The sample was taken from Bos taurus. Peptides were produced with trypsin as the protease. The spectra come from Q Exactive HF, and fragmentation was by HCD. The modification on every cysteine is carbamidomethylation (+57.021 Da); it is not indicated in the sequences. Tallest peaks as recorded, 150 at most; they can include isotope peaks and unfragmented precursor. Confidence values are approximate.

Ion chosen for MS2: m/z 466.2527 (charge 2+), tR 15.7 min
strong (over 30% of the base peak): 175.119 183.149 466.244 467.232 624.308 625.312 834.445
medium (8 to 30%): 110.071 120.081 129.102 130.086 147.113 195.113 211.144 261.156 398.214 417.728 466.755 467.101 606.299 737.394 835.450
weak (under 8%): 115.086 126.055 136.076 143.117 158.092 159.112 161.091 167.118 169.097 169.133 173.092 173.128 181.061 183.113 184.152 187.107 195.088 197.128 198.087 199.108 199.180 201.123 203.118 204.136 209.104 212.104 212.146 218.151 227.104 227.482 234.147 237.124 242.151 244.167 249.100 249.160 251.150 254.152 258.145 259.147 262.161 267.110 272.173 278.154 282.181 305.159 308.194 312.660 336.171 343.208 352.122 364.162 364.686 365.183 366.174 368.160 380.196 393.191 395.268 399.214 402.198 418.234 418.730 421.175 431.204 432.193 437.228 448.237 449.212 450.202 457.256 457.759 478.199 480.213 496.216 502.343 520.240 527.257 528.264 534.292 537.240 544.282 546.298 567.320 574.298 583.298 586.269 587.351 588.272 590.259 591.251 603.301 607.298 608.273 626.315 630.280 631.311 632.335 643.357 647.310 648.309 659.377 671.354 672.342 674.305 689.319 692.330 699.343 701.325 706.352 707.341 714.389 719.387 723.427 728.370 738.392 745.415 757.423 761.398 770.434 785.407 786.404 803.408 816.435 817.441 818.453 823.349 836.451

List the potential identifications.
PPLPEHGGK (confidence 0.99)

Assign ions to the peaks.
110.071 [imm. H], 129.102 [y1-H2O], 130.086 [y1-NH3], 147.113 [y1], 167.118 [a2], 183.149 [int. PL-CO], 184.152 [int. PL-CO 13C], 187.107 [y2-NH3], 195.088 [int. HG], 195.113 [b2], 199.108 [int. PE-CO], 204.136 [y2], 211.144 [int. PL], 212.146 [int. PL 13C], 227.104 [int. PE], 249.100 [int. EH-H2O], 261.156 [y3], 262.161 [y3 13C], 267.110 [int. EH], 308.194 [b3], 312.660 [y6 2+], 364.162 [int. PEH], 364.686 [b7 2+], 398.214 [y4], 399.214 [y4 13C], 417.728 [y8 2+], 418.234 [y8 2+ 13C], 457.256 [precursor-H2O 2+], 457.759 [precursor-H2O 2+ 13C], 527.257 [y5], 528.264 [y5 13C], 534.292 [b5], 574.298 [int. PLPEH], 606.299 [y6-H2O], 607.298 [y6-H2O 13C], 624.308 [y6], 625.312 [y6 13C], 626.315 [y6 13C2], 643.357 [a6], 671.354 [b6], 719.387 [y7-H2O], 728.370 [b7], 737.394 [y7], 738.392 [y7 13C], 785.407 [b8], 786.404 [b8 13C], 816.435 [y8-H2O], 817.441 [y8-H2O 13C], 834.445 [y8], 835.450 [y8 13C], 836.451 [y8 13C2]